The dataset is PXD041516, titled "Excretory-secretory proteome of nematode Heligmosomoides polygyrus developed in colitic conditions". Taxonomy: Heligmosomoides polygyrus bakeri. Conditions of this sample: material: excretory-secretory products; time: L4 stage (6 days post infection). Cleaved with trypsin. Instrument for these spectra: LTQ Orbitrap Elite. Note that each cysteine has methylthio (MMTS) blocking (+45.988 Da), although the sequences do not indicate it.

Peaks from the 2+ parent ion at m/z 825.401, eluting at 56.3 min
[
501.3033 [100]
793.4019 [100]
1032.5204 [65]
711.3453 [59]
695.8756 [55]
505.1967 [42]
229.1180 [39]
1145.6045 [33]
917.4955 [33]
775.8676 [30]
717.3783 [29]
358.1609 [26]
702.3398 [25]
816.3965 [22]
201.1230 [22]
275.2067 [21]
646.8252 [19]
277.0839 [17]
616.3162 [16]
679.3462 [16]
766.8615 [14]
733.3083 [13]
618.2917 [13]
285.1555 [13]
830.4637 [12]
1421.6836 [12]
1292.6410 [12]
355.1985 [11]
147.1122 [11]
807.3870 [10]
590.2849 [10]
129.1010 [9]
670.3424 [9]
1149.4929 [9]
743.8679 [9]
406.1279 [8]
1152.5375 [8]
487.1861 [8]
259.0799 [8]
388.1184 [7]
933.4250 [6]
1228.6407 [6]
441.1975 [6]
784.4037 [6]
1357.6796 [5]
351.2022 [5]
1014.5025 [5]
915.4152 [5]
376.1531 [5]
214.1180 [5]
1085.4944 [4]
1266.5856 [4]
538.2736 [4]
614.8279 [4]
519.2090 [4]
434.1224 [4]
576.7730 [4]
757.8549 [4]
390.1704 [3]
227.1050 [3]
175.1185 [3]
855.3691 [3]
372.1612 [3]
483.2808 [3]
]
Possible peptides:
1. VEEM[+15.9949]IDSITDPEKK (high)
Chemical formula: C69H116N16O28S
Intensity explained: 83%
Bonds covered: 11 of 13
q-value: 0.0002
Protein's organism: Heligmosomoides polygyrus
Measured neutral mass: 1648.787 Da
Order not shown by the fragments: T9-D10, P11-E12
Peaks accounted for: 129.1010 = y1-H2O, 147.1122 = y1, 201.1230 = a2, 227.1050 = int PE, 229.1180 = b2, 275.2067 = y2, 277.0839 = int EM[+15.9949], 355.1985 = int PEK, 358.1609 = b3, 372.1612 = int EM[+15.9949]I-H2O, 376.1531 = int M[+15.9949]ID, 388.1184 = int EEM[+15.9949]-H2O, 390.1704 = int EM[+15.9949]I, 406.1279 = int EEM[+15.9949], 441.1975 = b4-CH4SO, 487.1861 = b4-H2O, 501.3033 = y4, 505.1967 = b4, 519.2090 = int EEM[+15.9949]I, 614.8279 = y11-CH4SO^2, 646.8252 = y11^2, 679.3462 = y12-CH4SO^2, 702.3398 = y12-H2O^2, 711.3453 = y12^2, 717.3783 = y6, 733.3083 = b6, 743.8679 = y13-CH4SO^2, 766.8615 = y13-H2O^2, 775.8676 = y13^2, 793.4019 = precursor-CH4SO^2, 816.3965 = precursor-H2O^2, 830.4637 = y7, 915.4152 = b8-H2O, 917.4955 = y8, 933.4250 = b8, 1014.5025 = y9-H2O, 1032.5204 = y9, 1085.4944 = b10-CH4SO, 1145.6045 = y10, 1149.4929 = b10, 1228.6407 = y11-CH4SO, 1292.6410 = y11, 1357.6796 = y12-CH4SO, 1421.6836 = y12